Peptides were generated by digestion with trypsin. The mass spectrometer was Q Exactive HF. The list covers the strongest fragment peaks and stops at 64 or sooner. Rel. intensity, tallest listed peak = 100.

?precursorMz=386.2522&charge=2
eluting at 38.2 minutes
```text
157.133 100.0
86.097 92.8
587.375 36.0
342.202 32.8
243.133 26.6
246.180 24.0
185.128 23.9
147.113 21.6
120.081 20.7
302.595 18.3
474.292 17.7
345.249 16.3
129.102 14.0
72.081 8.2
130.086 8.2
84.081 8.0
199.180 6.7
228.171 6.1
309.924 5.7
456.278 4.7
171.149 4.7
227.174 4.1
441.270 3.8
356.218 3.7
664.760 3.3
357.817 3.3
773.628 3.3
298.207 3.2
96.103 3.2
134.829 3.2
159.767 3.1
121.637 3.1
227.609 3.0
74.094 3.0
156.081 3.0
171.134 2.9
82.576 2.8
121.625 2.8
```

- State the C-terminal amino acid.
  The residue is lysine (K).

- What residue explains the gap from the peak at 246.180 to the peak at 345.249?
  A difference of 99.069 is observed; it matches valine (V), residue mass 99.068.

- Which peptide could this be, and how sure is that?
  ALLEVVK [very strong, 99%]

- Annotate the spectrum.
  imm V 72.081 | imm K-17 84.081 | imm L/I 86.097 | y1-18 129.102 | y1-17 130.086 | y1 147.113 | a2 157.133 | b2 185.128 | int(LL-28) 199.180 | int(LL) 227.174 | y2-18 228.171 | int(LE) 243.133 | y2 246.180 | int(LEV) 342.202 | y3 345.249 | int(LLE) 356.218 | int(LEVV) 441.270 | y4-18 456.278 | y4 474.292 | y5 587.375

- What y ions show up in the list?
  y1, y2, y3, y4 and y5.

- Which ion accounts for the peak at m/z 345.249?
  The peak at m/z 345.249 is assigned to y3, which represents the last 3 residues (VVK), charge 1+.